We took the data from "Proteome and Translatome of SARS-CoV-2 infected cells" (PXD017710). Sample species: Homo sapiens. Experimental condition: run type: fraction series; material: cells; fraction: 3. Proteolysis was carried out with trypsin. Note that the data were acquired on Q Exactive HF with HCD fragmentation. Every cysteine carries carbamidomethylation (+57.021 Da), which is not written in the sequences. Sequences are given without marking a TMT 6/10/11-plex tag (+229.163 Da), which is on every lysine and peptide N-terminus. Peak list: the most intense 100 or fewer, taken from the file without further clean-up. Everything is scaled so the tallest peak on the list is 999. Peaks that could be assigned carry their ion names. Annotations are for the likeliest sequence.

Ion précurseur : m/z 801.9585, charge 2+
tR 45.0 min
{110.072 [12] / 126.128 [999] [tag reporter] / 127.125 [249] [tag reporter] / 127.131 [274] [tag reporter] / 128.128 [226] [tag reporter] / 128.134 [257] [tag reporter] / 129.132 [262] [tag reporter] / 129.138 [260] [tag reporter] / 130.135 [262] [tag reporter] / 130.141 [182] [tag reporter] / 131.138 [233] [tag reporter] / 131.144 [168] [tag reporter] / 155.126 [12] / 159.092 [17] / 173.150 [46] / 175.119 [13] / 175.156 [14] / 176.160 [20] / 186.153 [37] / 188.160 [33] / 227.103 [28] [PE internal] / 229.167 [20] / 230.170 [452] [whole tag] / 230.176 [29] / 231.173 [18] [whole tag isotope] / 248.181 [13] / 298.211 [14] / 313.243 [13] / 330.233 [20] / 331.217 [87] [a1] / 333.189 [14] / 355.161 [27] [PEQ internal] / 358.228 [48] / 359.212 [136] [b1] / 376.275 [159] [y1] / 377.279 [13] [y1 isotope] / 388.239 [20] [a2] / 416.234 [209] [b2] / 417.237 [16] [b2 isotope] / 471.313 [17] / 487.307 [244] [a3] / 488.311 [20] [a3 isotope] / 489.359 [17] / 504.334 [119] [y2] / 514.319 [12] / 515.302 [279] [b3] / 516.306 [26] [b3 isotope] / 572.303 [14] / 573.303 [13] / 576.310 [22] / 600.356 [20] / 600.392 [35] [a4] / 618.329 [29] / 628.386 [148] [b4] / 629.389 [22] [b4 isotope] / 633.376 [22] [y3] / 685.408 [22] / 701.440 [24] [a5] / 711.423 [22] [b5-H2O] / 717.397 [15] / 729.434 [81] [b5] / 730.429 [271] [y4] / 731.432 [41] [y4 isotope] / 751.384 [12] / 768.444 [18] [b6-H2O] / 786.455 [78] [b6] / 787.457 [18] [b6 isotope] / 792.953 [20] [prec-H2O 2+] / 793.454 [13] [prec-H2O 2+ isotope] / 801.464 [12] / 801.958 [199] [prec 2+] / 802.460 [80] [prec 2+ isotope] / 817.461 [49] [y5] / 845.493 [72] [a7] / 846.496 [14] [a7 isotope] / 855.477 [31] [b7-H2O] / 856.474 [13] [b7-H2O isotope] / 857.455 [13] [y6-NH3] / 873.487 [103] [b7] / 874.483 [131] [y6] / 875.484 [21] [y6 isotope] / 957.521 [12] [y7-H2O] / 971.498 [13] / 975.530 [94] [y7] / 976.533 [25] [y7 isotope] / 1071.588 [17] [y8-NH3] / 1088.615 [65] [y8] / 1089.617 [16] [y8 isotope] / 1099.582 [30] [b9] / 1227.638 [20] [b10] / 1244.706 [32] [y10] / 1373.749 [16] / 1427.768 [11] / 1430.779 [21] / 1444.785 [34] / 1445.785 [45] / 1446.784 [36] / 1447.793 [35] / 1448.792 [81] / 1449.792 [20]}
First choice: EGVLTGSPEQK (confidence 99%)
Modified residues: only the fixed ones; Molecular formula: C64[13C]8H121N15[15N]2O23; Theoretical neutral mass: 1601.9030 Da; Matched intensity: 89%; Bonds covered: 10 of 10; Protein match: Stalled ribosome sensor GCN1 (GCN1, Q92616); Position in protein: 2270-2280; Order not fixed by the main ion series: none